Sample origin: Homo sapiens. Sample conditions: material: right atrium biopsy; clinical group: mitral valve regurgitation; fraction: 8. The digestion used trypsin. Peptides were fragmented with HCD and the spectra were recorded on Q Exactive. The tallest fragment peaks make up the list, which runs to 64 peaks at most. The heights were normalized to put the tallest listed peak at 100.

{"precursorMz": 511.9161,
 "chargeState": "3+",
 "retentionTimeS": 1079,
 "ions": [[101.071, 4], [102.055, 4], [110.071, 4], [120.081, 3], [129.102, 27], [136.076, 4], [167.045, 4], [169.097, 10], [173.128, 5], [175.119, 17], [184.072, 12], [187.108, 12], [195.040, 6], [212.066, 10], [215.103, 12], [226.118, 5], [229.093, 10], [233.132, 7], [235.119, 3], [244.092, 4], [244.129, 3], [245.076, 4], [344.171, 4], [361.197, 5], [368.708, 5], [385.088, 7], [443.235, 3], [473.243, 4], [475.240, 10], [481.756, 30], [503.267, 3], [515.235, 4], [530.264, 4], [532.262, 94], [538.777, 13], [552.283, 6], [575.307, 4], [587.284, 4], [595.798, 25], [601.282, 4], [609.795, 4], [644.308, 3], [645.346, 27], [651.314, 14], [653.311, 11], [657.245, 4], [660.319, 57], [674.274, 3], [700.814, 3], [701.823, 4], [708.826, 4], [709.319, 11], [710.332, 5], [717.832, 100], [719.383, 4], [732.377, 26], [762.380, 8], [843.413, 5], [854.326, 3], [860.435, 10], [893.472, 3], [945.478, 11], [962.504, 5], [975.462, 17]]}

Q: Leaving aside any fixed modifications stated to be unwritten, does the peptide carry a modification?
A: Nope.

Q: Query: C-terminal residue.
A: R, that is, arginine.

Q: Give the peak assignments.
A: 102.06 -> E immonium, 136.08 -> Y immonium, 175.12 -> y1, 187.11 -> a2, 215.10 -> b2, 244.09 -> int(EN), 245.08 -> int(DE), 368.71 -> y5²⁺, 443.24 -> y3-NH3, 473.24 -> y7-NH3²⁺, 481.76 -> y7²⁺, 530.26 -> y8-NH3²⁺, 538.78 -> y8²⁺, 587.28 -> y9-NH3²⁺, 595.80 -> y9²⁺, 651.31 -> y10-H2O²⁺, 660.32 -> y10²⁺, 708.83 -> y11-H2O²⁺, 709.32 -> y11-NH3²⁺, 717.83 -> y11²⁺, 719.38 -> y5-NH3, 945.48 -> y7-NH3, 962.50 -> y7

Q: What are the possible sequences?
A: VDENNPEYLRER
How sure: 0.99
Probably co-isolated: NNSDKDQSLGNWR, charge 3, m/z 511.91; its peaks: 229.09 -> b2, 361.20 -> y2, 475.24 -> y3, 532.26 -> y4, 645.35 -> y5, 674.27 -> b6, 732.38 -> y6, 860.44 -> y7, 975.46 -> y8